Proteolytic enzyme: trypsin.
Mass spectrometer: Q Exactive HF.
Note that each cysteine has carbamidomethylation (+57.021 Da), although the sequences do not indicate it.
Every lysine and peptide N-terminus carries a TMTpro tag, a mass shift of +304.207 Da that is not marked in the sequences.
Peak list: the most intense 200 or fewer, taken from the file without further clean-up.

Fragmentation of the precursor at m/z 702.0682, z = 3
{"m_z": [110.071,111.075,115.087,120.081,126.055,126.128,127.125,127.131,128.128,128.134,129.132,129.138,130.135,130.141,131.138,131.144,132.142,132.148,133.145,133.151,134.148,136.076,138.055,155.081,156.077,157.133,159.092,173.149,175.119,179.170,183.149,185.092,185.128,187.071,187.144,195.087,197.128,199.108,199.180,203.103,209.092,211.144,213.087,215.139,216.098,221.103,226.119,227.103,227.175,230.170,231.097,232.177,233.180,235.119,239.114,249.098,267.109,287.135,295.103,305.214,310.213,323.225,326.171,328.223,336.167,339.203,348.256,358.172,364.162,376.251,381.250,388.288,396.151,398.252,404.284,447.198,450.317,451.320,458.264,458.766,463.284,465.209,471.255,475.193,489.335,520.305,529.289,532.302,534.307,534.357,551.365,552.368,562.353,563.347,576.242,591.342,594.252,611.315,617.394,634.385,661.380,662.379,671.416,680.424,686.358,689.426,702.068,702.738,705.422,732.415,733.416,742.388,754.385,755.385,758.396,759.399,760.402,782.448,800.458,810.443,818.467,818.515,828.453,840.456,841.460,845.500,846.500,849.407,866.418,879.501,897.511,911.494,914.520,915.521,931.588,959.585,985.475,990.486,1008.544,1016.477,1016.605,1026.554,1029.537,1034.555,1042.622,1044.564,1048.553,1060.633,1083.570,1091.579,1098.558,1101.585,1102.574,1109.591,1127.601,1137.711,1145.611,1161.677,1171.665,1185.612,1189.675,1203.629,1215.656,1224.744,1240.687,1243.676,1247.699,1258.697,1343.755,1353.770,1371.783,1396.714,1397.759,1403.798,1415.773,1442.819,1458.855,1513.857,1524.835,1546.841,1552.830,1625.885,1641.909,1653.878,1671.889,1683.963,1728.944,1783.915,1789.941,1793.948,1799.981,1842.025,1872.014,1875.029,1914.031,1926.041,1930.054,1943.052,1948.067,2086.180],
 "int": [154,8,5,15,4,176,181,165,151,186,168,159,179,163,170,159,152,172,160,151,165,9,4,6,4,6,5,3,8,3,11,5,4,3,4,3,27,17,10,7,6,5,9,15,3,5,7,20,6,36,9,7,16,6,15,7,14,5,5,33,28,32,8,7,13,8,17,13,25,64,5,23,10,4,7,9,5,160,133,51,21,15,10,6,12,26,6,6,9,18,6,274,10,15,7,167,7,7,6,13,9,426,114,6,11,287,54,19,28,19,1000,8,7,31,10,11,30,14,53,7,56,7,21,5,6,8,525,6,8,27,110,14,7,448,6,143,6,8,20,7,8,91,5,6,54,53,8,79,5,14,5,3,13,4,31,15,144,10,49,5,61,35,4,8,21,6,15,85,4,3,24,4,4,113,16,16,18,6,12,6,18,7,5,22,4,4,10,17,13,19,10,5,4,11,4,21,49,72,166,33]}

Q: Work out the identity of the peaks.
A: 451.320 (y1 +K), 552.368 (y2 +T), 689.426 (y3 +H), 818.467 (y4 +E), 915.521 (y5 +P), 458.264 (y5²⁺), 1044.564 (y6 +E), 1145.611 (y7 +T), 1258.697 (y8 +I), 1371.783 (y9 +I), 1442.819 (y10 +A), 1513.857 (y11 +A), 1641.909 (y13 +GA), 1728.944 (y14 +S), 376.251 (b1 +A), 463.284 (b2 +S), 520.305 (b3 +G), 591.342 (b4 +A), 662.379 (b5 +A), 733.416 (b6 +A), 846.500 (b7 +I), 959.585 (b8 +I), 1060.633 (b9 +T), 1189.675 (b10 +E), 1415.773 (b12 +PE), 1552.830 (b13 +H), 1653.878 (b14 +T), 534.357 (y2-H2O), 671.416 (y3-H2O), 800.458 (y4-H2O), 897.511 (y5-H2O), 1026.554 (y6-H2O), 1127.601 (y7-H2O), 1240.687 (y8-H2O), 1353.770 (y9-H2O), 1042.622 (b9-H2O), 1171.665 (b10-H2O), 1397.759 (b12-H2O), 348.256 (a1), 563.347 (a4), 634.385 (a5), 705.422 (a6), 931.588 (a8), 1161.677 (a10), 1524.835 (a13), 1625.885 (a14), 702.068 (prec³⁺), 157.133 (int AI-CO), 185.128 (int AI), 187.144 (int IT-CO), 197.128 (int IT-H2O), 199.108 (int EP-CO), 199.180 (int II-CO), 203.103 (int TE-CO), 209.092 (int EP-H2O), 213.087 (int TE-H2O), 215.139 (int IT), 216.098 (int SGA), 221.103 (int HT-H2O), 227.103 (int EP), 227.175 (int II), 231.097 (int TE), 239.114 (int HT), 249.098 (int EH-H2O), 267.109 (int EH), 287.135 (int SGAA), 310.213 (int IIT-H2O), 328.223 (int IIT), 364.162 (int PEH), 465.209 (int PEHT), 110.071 (H immonium), 305.214 (whole tag), 126.128 (reporter ion), 127.125 (reporter ion), 127.131 (reporter ion), 128.128 (reporter ion), 128.134 (reporter ion), 129.132 (reporter ion), 129.138 (reporter ion), 130.135 (reporter ion), 130.141 (reporter ion), 131.138 (reporter ion), 131.144 (reporter ion), 132.142 (reporter ion), 132.148 (reporter ion), 133.145 (reporter ion), 133.151 (reporter ion), 134.148 (reporter ion), 111.075 (H immonium isotope), 458.766 (y5²⁺ isotope)

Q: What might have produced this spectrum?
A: ASGAAAIITEPEHTK
Reliability: near certain